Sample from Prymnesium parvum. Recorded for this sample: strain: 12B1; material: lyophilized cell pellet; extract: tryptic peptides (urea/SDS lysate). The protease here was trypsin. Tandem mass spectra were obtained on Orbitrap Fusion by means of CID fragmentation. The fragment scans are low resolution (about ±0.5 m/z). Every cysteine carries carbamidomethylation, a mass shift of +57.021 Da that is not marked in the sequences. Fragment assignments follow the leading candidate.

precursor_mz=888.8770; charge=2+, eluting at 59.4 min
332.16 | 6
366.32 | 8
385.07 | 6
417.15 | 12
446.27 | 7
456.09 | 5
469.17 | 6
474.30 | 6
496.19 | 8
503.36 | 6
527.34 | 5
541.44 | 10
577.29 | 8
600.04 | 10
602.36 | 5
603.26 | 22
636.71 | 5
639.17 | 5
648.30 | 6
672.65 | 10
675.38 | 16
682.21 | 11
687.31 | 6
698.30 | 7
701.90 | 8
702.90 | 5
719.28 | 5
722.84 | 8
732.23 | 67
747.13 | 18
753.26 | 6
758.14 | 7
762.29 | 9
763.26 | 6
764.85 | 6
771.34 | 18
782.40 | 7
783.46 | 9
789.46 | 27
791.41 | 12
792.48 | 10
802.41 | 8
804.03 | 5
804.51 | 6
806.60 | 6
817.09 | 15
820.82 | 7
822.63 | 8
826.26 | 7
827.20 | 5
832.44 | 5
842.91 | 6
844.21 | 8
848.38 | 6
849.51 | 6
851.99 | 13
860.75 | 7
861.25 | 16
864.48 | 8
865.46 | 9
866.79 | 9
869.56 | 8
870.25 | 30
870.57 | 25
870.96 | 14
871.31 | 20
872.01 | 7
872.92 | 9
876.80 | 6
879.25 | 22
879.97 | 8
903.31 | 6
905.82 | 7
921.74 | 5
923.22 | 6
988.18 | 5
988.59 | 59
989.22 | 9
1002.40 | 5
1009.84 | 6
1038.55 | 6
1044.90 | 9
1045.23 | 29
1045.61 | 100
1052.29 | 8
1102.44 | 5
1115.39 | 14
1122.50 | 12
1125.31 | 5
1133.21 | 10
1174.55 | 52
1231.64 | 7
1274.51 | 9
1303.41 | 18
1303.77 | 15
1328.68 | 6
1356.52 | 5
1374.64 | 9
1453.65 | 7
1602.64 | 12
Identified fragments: 417.15 (y3), 675.38 (y5), 804.51 (y6), 988.59 (y8), 1045.61 (y9), 1174.55 (y10), 1303.41 (y11), 1374.64 (y12), 474.30 (b5), 603.26 (b6), 732.23 (b7), 789.46 (b8), 1102.44 (b11), 1231.64 (b12), 1602.64 (b15), 1356.52 (y12-H2O), 385.07 (b4-H2O), 456.09 (b5-H2O), 771.34 (b8-H2O), 446.27 (a5), 879.97 (precursor-H2O^2)
Candidate: AAEMAEEGPSEEELER
Estimated probability: 99%
Modified residues: none
Calculated monoisotopic mass: 1775.7520 Da
Precursor mass error: -7.0 ppm
Intensity explained: 39%
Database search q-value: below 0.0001
Organism: Prymnesium parvum
Order taken from the database: A1-M4, P9-S10, L14-E15